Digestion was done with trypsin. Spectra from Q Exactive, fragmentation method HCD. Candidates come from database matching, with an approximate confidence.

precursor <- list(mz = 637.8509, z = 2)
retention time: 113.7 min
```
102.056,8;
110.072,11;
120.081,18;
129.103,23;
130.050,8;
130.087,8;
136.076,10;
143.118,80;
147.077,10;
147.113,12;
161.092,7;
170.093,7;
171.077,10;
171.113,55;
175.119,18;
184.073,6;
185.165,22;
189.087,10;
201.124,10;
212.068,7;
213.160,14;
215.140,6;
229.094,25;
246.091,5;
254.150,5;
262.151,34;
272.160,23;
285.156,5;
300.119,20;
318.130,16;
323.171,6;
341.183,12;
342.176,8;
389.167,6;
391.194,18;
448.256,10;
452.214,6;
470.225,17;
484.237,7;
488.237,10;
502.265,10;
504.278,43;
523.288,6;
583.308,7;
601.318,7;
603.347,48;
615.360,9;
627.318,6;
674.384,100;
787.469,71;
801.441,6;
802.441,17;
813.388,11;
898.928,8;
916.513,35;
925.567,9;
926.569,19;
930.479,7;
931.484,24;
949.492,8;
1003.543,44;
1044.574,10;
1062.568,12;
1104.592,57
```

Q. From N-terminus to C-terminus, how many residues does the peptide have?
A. Peptide length = 12 residues.

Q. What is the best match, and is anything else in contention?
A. AVTSEIAVLQ(deam)SR (99%)

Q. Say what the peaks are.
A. [(175.12, "y1"), (262.15, "y2"), (391.19, "y3"), (504.28, "y4"), (603.35, "y5"), (674.38, "y6"), (787.47, "y7"), (916.51, "y8"), (1003.54, "y9"), (1104.59, "y10"), (171.11, "b2"), (272.16, "b3"), (488.24, "b5"), (601.32, "b6"), (254.15, "b3-H2O"), (341.18, "b4-H2O"), (470.23, "b5-H2O"), (583.31, "b6-H2O"), (143.12, "a2"), (161.09, "int(TS-CO)"), (171.08, "int(TS-H2O)"), (185.17, "int(VL-CO)"), (189.09, "int(TS)"), (201.12, "int(VT)"), (213.16, "int(VL)"), (300.12, "int(TSE-H2O)"), (318.13, "int(TSE)"), (102.06, "immonium E")]

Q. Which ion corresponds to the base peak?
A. The ion y6 accounts for m/z 674.384: the last 6 residues (AVLQSR), charge 1+.